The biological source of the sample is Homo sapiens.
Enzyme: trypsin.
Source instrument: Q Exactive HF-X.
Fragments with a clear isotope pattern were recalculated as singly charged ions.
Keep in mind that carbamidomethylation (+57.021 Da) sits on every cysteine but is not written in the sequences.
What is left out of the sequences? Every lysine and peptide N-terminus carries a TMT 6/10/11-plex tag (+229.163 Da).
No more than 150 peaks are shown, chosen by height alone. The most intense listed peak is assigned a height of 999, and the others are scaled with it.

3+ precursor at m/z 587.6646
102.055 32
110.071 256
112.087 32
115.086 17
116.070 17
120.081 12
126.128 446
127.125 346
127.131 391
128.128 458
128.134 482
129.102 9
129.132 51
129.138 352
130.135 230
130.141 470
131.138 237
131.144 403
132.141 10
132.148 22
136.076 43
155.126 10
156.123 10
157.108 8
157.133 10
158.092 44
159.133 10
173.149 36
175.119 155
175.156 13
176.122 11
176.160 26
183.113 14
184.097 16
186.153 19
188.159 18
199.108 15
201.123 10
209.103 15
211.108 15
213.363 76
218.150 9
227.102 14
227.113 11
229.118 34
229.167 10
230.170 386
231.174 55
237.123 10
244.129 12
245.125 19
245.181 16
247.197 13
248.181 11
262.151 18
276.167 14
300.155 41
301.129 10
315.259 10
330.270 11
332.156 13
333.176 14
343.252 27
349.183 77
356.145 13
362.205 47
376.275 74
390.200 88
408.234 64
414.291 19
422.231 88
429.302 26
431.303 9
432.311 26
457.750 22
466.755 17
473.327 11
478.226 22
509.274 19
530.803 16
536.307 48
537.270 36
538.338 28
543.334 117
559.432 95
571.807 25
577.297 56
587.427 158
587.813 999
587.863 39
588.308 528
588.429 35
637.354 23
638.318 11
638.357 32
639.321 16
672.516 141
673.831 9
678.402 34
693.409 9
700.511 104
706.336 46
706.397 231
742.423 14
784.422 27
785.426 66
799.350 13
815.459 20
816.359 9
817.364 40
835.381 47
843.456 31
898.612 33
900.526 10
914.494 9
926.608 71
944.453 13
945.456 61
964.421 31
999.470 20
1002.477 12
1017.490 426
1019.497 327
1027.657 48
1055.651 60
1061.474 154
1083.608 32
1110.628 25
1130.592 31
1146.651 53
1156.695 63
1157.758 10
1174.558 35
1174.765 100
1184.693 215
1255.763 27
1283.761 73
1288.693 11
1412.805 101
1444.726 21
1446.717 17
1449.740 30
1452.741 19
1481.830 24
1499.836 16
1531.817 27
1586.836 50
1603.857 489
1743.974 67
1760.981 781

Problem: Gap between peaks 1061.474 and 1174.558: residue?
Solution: A difference of 113.084 is observed; it matches leucine or isoleucine (L/I), residue mass 113.084.

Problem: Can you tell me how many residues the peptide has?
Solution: It contains 11 residues.

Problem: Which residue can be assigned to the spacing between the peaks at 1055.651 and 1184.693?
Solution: Subtraction gives 129.042, which matches the residue mass of glutamate (E) (129.043).

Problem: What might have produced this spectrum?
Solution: KLPEEEVESSR
Match probability: 0.99
Next best: none

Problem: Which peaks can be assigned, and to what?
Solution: 102.06 imm. E, 112.09 imm. R-NH3, 126.13 tag reporter, 127.13 tag reporter, 127.13 tag reporter, 128.13 tag reporter, 128.13 tag reporter, 129.13 tag reporter, 129.14 tag reporter, 130.14 tag reporter, 130.14 tag reporter, 131.14 tag reporter, 131.14 tag reporter, 132.14 tag reporter isotope, 132.15 tag reporter isotope, 157.11 y1-H2O+, 158.09 y1-NH3+, 175.12 y1+, 176.12 y1+ isotope, 230.17 whole tag, 231.17 whole tag isotope, 245.13 y2-NH3+, 262.15 y2+, 332.16 y3-NH3+, 349.18 y3+, 356.15 internal PEE, 478.23 y4+, 559.43 a1+, 577.30 y5+, 672.52 a2+, 700.51 b2+, 706.34 y6+, 785.43 b10-NH3++, 817.36 y7-H2O+, 835.38 y7+, 898.61 a4+, 926.61 b4+, 964.42 y8+, 1027.66 a5+, 1055.65 b5+, 1061.47 y9+, 1156.70 a6+, 1174.56 y10+, 1184.69 b6+, 1255.76 a7+, 1283.76 b7+, 1412.81 b8+, 1481.83 b9-H2O+, 1499.84 b9+, 1760.98 precursor+